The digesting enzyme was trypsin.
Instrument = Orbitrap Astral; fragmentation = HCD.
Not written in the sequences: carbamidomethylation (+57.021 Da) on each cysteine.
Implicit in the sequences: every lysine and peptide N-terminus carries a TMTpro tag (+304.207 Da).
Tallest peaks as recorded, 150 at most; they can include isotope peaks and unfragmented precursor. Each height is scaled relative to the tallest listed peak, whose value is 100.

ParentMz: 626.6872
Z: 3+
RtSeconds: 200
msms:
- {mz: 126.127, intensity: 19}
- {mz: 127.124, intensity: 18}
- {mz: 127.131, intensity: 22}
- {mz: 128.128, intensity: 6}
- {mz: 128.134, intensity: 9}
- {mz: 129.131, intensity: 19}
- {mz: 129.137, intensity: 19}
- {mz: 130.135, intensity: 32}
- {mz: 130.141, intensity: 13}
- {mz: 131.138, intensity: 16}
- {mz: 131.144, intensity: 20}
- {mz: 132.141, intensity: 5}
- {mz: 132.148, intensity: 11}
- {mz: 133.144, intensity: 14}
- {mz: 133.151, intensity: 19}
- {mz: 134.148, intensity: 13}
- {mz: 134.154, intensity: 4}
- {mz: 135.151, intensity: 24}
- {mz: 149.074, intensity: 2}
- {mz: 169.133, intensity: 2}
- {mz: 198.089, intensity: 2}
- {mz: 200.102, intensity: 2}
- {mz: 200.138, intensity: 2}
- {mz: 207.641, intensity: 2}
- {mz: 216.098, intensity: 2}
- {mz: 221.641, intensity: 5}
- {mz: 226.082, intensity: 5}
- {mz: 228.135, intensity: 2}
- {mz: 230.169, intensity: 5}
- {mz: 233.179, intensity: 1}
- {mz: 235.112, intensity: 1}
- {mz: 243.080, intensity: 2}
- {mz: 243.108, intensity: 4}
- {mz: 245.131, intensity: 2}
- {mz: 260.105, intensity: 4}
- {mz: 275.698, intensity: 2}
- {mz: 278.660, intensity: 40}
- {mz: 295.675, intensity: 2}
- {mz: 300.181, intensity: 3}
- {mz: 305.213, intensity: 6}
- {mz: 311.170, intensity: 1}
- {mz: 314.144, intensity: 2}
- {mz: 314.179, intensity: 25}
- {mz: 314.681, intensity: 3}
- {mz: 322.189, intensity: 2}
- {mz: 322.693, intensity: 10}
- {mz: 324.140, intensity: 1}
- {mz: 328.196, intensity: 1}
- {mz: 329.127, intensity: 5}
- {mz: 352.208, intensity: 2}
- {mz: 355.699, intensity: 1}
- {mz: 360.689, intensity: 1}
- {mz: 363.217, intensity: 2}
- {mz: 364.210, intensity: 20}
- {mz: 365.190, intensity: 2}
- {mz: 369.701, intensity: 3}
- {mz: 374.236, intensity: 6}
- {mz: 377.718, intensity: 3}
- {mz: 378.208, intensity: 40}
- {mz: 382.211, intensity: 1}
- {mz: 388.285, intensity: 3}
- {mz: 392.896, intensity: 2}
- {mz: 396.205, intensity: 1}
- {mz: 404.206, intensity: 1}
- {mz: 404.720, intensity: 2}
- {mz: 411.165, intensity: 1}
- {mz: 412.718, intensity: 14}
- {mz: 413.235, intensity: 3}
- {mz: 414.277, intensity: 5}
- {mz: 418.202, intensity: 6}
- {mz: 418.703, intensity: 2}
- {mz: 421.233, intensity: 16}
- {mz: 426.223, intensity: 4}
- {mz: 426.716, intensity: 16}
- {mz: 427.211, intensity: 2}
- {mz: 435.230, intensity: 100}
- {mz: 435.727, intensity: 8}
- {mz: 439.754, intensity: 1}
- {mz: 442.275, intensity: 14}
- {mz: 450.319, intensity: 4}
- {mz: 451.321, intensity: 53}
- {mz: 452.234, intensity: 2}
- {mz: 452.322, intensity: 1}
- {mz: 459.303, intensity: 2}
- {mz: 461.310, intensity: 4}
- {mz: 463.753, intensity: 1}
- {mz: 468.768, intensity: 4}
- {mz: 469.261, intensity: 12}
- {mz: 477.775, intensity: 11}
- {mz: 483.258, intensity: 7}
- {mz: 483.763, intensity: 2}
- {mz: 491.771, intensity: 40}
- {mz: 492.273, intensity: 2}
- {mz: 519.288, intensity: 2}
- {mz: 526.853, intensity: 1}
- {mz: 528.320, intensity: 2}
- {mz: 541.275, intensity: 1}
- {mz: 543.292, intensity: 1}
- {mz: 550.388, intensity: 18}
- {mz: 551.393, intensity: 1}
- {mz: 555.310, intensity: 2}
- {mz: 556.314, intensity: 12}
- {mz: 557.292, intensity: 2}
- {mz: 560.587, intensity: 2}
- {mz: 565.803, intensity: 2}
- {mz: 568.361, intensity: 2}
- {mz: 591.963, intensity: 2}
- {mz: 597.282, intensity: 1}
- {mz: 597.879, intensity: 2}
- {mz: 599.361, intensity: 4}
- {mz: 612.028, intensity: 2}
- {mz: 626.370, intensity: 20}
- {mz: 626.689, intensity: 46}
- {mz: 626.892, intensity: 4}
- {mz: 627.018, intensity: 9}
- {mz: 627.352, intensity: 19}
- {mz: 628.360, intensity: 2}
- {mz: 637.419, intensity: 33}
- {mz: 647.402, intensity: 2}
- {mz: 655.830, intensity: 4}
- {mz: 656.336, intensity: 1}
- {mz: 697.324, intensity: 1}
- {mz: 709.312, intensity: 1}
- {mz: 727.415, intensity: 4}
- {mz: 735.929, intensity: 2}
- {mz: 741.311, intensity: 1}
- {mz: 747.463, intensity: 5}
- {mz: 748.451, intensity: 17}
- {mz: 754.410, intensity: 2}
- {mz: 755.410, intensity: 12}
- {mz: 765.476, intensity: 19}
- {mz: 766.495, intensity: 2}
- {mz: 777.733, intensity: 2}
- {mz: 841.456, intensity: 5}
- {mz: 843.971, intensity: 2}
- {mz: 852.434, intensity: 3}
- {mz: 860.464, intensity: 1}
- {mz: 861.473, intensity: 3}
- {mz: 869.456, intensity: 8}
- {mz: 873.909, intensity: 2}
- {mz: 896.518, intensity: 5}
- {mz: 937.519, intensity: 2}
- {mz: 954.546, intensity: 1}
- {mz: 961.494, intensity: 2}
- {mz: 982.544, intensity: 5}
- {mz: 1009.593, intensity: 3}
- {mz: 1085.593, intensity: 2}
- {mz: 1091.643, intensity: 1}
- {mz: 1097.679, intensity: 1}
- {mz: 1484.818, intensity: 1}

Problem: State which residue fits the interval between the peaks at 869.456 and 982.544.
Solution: Observed difference: 113.088. Matching residue: leucine or isoleucine (L/I). Residue mass: 113.084.

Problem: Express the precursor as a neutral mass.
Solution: A neutral mass of 1877.040 Da follows from (m/z − 1.00728) × 3.

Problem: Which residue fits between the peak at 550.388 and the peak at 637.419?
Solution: A residue mass of 87.032, that of serine (S), matches the observed gap of 87.031.

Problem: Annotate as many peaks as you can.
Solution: 126.127: reporter ion; 127.124: reporter ion; 127.131: reporter ion; 128.128: reporter ion; 128.134: reporter ion; 129.131: reporter ion; 129.137: reporter ion; 130.135: reporter ion; 130.141: reporter ion; 131.138: reporter ion; 131.144: reporter ion; 132.141: reporter ion; 132.148: reporter ion; 133.144: reporter ion; 133.151: reporter ion; 134.148: reporter ion; 134.154: reporter ion; 135.151: reporter ion; 198.089: QS-H2O internal; 200.102: AQ internal; 200.138: NL-CO internal; 216.098: QS internal; 221.641: b1^2; 228.135: NL internal; 243.108: QN internal; 245.131: LM internal; 260.105: MQ internal; 275.698: y2^2; 278.660: b2^2; 305.213: intact tag; 314.144: NAQ internal; 314.179: b3^2; 314.681: b3^2 iso1; 374.236: y4-H2O^2; 378.208: b4^2; 414.277: a1; 426.223: b5-H2O^2; 426.716: b5-NH3^2; 435.230: b5^2; 439.754: y5-H2O^2; 442.275: b1; 451.321: y1; 452.322: y1 iso1; 483.258: b6-NH3^2; 483.763: b6-NH3^2 iso1; 491.771: b6^2; 492.273: b6^2 iso1; 528.320: a2; 550.388: y2; 551.393: y2 iso1; 556.314: b2; 557.292: b7^2; 599.361: a3; 626.689: prec^3; 627.018: prec^3 iso1; 627.352: prec^3 iso2; 637.419: y3; 655.830: b9-H2O^2; 656.336: b9-H2O^2 iso1; 727.415: a4; 747.463: y4-H2O; 748.451: y4-NH3; 755.410: b4; 765.476: y4; 841.456: a5; 852.434: b5-NH3; 869.456: b5; 896.518: y5; 954.546: a6; 982.544: b6; 1009.593: y6

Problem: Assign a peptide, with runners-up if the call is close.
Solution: {"HNAQNLMQSVK": 0.99}

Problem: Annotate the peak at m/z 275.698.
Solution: m/z 275.698 represents y2^2, namely the last 2 residues (VK), charge 2+.

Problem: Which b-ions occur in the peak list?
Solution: b1, b2, b3, b4, b5, b6 and b7.

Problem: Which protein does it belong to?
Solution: Vinculin (VCL, P18206), residues 1093 to 1103.